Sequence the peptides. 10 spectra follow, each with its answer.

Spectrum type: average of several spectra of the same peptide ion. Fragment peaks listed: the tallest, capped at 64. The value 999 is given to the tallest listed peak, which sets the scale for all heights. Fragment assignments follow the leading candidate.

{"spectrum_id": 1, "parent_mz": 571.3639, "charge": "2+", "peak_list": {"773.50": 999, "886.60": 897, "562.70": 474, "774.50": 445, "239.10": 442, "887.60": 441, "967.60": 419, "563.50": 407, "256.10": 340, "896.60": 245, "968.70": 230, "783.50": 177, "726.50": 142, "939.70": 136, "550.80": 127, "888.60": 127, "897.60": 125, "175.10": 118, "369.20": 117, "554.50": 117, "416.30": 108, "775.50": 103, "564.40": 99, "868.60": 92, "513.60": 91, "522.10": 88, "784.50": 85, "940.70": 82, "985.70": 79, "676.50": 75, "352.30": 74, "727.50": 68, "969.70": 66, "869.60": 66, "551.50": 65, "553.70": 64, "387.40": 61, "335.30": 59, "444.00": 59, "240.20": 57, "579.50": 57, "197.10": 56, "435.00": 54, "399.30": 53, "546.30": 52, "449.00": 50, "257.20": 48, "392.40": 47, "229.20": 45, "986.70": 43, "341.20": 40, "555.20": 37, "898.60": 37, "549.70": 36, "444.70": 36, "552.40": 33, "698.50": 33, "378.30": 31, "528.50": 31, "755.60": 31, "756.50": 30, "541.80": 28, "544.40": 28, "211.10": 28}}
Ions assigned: 773.50 -> y7 | 886.60 -> y8 | 562.70 -> p-H2O^2 | 774.50 -> y7 13C | 239.10 -> b2-NH3 | 887.60 -> y8 13C | 967.60 -> b9 | 256.10 -> b2 | 896.60 -> b8 | 968.70 -> b9 13C | 783.50 -> b7 | 726.50 -> b6 | 897.60 -> b8 13C | 175.10 -> y1 | 369.20 -> b3 | 416.30 -> y4 | 868.60 -> a8 or y8-H2O | 522.10 -> y9^2 | 784.50 -> b7 13C | 676.50 -> y6 | 352.30 -> b3-NH3 | 727.50 -> b6 13C | 387.40 -> y7^2 | 444.00 -> y8^2 | 579.50 -> b5 | 399.30 -> y4-NH3 | 546.30 -> y5-NH3 | 229.20 -> y2-NH3 | 698.50 -> a6
Matches:
#1 VRLPLFGLAR (prob. 99%)

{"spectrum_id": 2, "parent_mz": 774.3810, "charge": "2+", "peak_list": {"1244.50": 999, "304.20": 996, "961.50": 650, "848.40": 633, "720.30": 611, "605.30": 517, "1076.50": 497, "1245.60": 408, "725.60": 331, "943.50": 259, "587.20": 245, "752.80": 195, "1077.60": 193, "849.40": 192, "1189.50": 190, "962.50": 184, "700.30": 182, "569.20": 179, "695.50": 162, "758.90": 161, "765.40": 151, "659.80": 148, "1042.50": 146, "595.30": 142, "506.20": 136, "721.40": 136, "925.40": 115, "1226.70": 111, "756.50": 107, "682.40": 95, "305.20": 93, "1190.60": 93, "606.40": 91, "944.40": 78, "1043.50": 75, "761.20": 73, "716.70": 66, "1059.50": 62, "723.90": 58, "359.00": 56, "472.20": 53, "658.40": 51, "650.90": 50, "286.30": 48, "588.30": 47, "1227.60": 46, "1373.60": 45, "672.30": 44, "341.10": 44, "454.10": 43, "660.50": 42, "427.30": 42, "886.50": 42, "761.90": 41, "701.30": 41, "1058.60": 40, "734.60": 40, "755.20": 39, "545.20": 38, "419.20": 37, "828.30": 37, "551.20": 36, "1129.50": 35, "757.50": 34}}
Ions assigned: 1244.50 -> b12 | 304.20 -> y2 | 961.50 -> y8 | 848.40 -> y7 | 720.30 -> y6 | 605.30 -> y5 | 1076.50 -> y9 | 1245.60 -> b12 13C | 943.50 -> b9 | 587.20 -> b6 | 1077.60 -> y9 13C | 849.40 -> y7 13C | 1189.50 -> y10 | 962.50 -> y8 13C | 700.30 -> b7 | 569.20 -> b6-H2O | 695.50 -> y12^2 | 765.40 -> p-H2O^2 | 659.80 -> y11^2 | 1042.50 -> b10 | 595.30 -> y10^2 | 506.20 -> y4 | 721.40 -> y6 13C | 925.40 -> b9-H2O | 1226.70 -> b12-H2O | 682.40 -> b7-H2O | 1190.60 -> y10 13C | 606.40 -> y5 13C | 1043.50 -> b10 13C | 1059.50 -> y9-NH3 | 723.90 -> y13^2 | 359.00 -> b4 | 472.20 -> b5 | 650.90 -> y11-H2O^2 | 1373.60 -> b13 | 672.30 -> a7 | 341.10 -> b4-H2O | 454.10 -> b5-H2O | 701.30 -> b7 13C | 1058.60 -> y9-H2O | 419.20 -> y3 | 828.30 -> b8 | 1129.50 -> b11
Matches:
#1 TGAELDIKDVSDER (prob. 99%)

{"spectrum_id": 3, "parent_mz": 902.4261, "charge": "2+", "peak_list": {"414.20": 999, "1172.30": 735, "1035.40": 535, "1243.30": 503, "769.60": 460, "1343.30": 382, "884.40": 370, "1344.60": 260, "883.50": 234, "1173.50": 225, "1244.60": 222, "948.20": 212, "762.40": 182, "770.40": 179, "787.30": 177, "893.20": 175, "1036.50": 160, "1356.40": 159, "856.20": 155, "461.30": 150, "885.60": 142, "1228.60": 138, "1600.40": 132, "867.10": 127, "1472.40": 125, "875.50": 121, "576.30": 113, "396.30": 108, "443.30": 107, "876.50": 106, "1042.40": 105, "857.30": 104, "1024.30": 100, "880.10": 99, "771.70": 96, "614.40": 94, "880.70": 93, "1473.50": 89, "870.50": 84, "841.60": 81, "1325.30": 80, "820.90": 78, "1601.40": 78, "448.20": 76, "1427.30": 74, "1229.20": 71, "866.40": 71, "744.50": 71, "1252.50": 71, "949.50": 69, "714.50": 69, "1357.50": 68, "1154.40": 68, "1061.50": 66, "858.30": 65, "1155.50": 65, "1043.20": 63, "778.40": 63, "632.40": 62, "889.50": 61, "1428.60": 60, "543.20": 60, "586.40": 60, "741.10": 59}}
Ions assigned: 1172.30 -> y9 | 1035.40 -> y8 | 1243.30 -> y10 | 1343.30 -> b11 | 1173.50 -> y9 13C | 948.20 -> y7 | 893.20 -> p-H2O^2 | 1036.50 -> y8 13C | 1356.40 -> y11 | 856.20 -> b8 | 1228.60 -> b10 | 1600.40 -> b13 | 1472.40 -> b12 | 576.30 -> y5 | 1042.40 -> b9 | 857.30 -> b8 13C | 1024.30 -> b9-H2O | 1473.50 -> b12 13C | 1325.30 -> b11-H2O | 1601.40 -> b13 13C | 448.20 -> b4 | 1427.30 -> y12 | 1357.50 -> y11 13C | 1154.40 -> y9-H2O | 778.40 -> y13^2 | 543.20 -> b5-H2O | 741.10 -> a7
Matches:
#1 TFQALAHSWWDEQGK (prob. 99%)

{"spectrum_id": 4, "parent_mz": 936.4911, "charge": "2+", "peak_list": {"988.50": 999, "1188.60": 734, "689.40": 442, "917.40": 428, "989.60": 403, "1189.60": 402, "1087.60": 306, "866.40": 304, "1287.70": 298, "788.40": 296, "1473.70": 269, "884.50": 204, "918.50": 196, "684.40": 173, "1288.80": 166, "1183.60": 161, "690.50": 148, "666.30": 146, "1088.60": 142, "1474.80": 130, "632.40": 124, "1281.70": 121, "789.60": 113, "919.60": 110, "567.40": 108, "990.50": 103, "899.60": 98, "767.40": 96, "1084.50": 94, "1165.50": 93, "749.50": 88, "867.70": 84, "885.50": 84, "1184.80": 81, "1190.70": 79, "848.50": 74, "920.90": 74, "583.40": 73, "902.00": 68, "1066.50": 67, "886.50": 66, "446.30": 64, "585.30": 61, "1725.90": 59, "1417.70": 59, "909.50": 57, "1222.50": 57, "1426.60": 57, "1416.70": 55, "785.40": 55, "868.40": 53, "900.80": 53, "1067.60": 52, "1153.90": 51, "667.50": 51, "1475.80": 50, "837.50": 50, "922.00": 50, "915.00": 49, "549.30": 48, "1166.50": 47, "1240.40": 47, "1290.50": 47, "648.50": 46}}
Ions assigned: 988.50 -> y9 | 1188.60 -> y11 | 689.40 -> y6 | 917.40 -> y8 | 989.60 -> y9 13C | 1189.60 -> y11 13C | 1087.60 -> y10 | 866.40 -> b9-H2O | 1287.70 -> y12 | 788.40 -> y7 | 1473.70 -> y14 | 884.50 -> b9 | 918.50 -> y8 13C | 684.40 -> b7 | 1288.80 -> y12 13C | 1183.60 -> b12 | 690.50 -> y6 13C | 666.30 -> b7-H2O | 1088.60 -> y10 13C | 1474.80 -> y14 13C | 632.40 -> y5 | 789.60 -> y7 13C | 567.40 -> b6-H2O | 767.40 -> b8-H2O | 1084.50 -> b11 | 885.50 -> b9 13C | 1066.50 -> b11-H2O | 446.30 -> y4 | 585.30 -> b6 | 1725.90 -> b17 | 1417.70 -> y13 13C | 1222.50 -> b13-H2O | 1426.60 -> b14 | 1416.70 -> y13 | 785.40 -> b8 | 1067.60 -> b11-H2O 13C | 837.50 -> y16^2
Matches:
#1 TPSLGEVTVAEVGWDALK (prob. 99%)

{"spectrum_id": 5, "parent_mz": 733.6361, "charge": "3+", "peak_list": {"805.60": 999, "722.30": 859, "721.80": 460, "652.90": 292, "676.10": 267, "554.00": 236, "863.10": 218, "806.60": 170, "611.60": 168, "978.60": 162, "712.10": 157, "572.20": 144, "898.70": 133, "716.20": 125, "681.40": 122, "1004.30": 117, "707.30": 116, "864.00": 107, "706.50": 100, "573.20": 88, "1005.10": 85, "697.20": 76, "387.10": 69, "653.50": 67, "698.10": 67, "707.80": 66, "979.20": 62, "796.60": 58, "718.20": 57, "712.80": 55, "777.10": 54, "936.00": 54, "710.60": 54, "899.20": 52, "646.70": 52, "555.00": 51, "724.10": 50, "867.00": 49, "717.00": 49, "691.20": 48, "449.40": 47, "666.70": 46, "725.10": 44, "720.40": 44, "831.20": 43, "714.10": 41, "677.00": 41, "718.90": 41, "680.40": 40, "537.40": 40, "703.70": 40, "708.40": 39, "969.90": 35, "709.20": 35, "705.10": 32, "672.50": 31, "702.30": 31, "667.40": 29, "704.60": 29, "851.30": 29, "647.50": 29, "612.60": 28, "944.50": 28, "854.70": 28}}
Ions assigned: 805.60 -> y13^2 | 722.30 -> b13-H2O^2 | 652.90 -> y16^3 | 676.10 -> y10^2 | 554.00 -> y8^2 | 863.10 -> y14^2 | 611.60 -> y9^2 | 978.60 -> y16^2 | 572.20 -> b5-H2O | 898.70 -> y15^2 | 716.20 -> b7-H2O | 851.30 -> y6
Matches:
#1 QDC[+57.0215]ADGSDEDRVLC[+57.0215]EHHR (prob. 99%)

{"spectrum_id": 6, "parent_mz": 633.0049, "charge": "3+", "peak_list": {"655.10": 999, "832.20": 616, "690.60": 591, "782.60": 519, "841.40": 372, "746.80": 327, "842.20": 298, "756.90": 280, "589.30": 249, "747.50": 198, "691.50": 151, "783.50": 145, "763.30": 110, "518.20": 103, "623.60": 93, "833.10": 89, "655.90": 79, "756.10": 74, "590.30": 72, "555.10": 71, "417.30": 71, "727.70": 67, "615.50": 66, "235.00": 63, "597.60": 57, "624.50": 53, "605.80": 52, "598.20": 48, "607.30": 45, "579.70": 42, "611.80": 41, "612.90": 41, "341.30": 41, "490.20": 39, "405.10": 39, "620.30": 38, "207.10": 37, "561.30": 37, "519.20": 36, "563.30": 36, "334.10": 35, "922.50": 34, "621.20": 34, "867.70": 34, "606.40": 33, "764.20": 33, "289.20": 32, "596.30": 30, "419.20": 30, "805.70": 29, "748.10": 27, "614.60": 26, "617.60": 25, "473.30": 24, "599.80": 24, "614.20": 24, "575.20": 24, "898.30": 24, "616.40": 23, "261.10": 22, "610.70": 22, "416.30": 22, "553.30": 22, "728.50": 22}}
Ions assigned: 655.10 -> y12^2 | 832.20 -> y16^2 | 690.60 -> y13^2 | 782.60 -> y15^2 | 841.40 -> y7 | 746.80 -> y14^2 | 589.30 -> b6 | 518.20 -> b5 | 590.30 -> b6 13C | 235.00 -> b2 | 405.10 -> b4 | 207.10 -> a2 | 519.20 -> b5 13C | 334.10 -> b3
Matches:
#1 YAVALAGPALELHNC[+57.0215]VAK (prob. 90%)

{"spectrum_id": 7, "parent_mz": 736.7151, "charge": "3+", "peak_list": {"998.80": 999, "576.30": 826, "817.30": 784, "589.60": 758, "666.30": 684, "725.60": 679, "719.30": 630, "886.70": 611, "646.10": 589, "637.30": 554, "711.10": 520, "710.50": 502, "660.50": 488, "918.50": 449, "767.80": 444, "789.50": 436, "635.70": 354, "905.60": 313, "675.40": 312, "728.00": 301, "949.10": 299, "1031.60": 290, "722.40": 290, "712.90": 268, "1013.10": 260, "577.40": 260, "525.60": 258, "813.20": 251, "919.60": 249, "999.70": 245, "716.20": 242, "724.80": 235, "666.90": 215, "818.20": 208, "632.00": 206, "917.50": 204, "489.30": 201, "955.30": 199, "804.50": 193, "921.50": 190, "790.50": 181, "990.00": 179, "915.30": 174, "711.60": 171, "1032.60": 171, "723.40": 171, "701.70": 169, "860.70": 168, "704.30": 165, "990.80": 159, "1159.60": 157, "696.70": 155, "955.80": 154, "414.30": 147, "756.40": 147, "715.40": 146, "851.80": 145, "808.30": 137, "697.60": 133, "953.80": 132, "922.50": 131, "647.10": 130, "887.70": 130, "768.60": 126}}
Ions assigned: 998.80 -> y16^2 | 576.30 -> y4 | 817.30 -> b14^2 | 589.60 -> b10^2 | 666.30 -> y16^3 | 886.70 -> y14^2 | 646.10 -> b11^2 | 710.50 -> b12^2 | 918.50 -> y7 | 767.80 -> b13^2 | 789.50 -> y6 | 675.40 -> y5 | 1031.60 -> y8 | 712.90 -> y11^2 | 577.40 -> y4 13C | 525.60 -> b9^2 | 813.20 -> y13^2 | 919.60 -> y7 13C | 489.30 -> y3 | 955.30 -> y15^2 | 921.50 -> b8 | 790.50 -> y6 13C | 1032.60 -> y8 13C | 860.70 -> b15^2 | 1159.60 -> y9 | 756.40 -> y12^2 | 953.80 -> b16^2 | 922.50 -> b8 13C
Matches:
#1 VLSHFLSHQQLENVSWQR (prob. 99%)

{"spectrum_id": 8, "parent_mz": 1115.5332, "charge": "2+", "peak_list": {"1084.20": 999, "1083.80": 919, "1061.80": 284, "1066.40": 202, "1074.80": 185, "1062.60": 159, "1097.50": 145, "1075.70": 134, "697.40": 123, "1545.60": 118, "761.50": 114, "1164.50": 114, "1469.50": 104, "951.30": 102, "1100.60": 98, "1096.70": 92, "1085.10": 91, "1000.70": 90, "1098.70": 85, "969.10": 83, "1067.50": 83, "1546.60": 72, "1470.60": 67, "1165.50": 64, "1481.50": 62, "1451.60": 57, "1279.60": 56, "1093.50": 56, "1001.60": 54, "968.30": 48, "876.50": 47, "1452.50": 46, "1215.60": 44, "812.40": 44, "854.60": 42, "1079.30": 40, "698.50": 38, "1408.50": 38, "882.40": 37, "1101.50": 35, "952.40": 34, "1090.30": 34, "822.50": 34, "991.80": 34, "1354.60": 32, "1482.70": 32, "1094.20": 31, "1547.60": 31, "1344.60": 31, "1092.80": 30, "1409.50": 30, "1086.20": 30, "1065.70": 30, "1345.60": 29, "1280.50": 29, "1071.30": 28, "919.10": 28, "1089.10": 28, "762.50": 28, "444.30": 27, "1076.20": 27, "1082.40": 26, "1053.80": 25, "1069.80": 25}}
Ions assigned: 1066.40 -> b9 | 1545.60 -> y13 | 761.50 -> y7 | 1164.50 -> y10 | 1469.50 -> b12 | 951.30 -> b8 | 1000.70 -> y17^2 | 1067.50 -> b9 13C | 1546.60 -> y13 13C | 1470.60 -> b12 13C | 1165.50 -> y10 13C | 1451.60 -> b12-H2O | 1279.60 -> y11 | 876.50 -> y8 | 1408.50 -> y12 | 952.40 -> b8 13C | 1354.60 -> b11 | 1409.50 -> y12 13C | 1280.50 -> y11 13C | 762.50 -> y7 13C | 444.30 -> y4
Matches:
#1 TEVNQIHEDC[+57.0215]KDM[+15.9949]GLLVGR (prob. 90%)

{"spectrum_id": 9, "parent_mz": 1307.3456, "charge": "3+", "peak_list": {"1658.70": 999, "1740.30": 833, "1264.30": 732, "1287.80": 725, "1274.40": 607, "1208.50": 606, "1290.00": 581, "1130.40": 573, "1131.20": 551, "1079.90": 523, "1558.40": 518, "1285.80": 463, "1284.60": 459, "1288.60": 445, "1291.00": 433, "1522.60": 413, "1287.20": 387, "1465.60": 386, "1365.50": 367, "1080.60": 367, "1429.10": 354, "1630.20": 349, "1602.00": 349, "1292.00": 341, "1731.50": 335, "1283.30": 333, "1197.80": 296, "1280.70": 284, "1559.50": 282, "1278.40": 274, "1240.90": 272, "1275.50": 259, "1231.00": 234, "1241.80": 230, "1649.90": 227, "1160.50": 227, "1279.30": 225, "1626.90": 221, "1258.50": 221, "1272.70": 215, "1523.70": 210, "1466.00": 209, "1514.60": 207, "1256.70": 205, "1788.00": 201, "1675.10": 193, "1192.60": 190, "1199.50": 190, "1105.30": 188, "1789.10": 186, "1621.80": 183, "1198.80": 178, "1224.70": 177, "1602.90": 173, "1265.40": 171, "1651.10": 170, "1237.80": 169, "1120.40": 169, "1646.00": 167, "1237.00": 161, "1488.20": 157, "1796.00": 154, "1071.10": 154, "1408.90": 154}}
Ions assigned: 1658.70 -> y33^2 | 1740.30 -> y34^2 | 1208.50 -> y23^2 | 1130.40 -> y21^2 | 1079.90 -> y20^2 | 1522.60 -> y29^2 | 1465.60 -> y28^2 | 1365.50 -> y26^2 | 1630.20 -> y32^2 | 1280.70 -> y12-H2O | 1278.40 -> b13 or y37^3 | 1240.90 -> y36^3 | 1160.50 -> y34^3 | 1626.90 -> y15 | 1224.70 -> y11-NH3 | 1408.90 -> b28^2
Matches:
#1 SLLQYGGSANAESVQGVTPLHLAAQEGHTEMVALLLSK (prob. 90%)

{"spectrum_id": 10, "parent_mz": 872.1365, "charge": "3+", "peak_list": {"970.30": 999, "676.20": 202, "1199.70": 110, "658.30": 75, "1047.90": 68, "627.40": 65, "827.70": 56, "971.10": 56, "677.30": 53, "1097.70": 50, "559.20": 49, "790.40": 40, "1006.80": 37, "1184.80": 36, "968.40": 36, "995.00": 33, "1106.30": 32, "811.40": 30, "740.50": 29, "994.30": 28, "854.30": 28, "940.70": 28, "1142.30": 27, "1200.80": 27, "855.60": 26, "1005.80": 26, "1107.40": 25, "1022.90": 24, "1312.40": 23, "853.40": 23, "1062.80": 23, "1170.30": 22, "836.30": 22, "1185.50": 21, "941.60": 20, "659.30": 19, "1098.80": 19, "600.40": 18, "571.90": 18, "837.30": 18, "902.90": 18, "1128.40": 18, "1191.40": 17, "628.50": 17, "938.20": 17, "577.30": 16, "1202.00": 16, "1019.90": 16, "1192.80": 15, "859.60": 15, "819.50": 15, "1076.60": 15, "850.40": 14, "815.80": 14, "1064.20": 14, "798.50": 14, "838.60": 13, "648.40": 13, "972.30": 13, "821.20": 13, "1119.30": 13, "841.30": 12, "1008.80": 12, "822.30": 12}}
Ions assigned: 970.30 -> y19^2 | 676.20 -> b7 | 1199.70 -> y12 | 658.30 -> b7-H2O | 627.40 -> y6 | 677.30 -> b7 13C | 1097.70 -> y22^2 | 559.20 -> b6-H2O | 811.40 -> y8 | 740.50 -> y7 | 1200.80 -> y12 13C | 659.30 -> b7-H2O 13C | 628.50 -> y6 13C
Matches:
#1 SYAVVGVPPDIM[+15.9949]GIGPAYAIPAALQK (prob. 90%)

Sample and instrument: The biological material was derived from Rattus norvegicus. These are CID spectra. Fragment masses are of low resolution, good to about 0.5 m/z.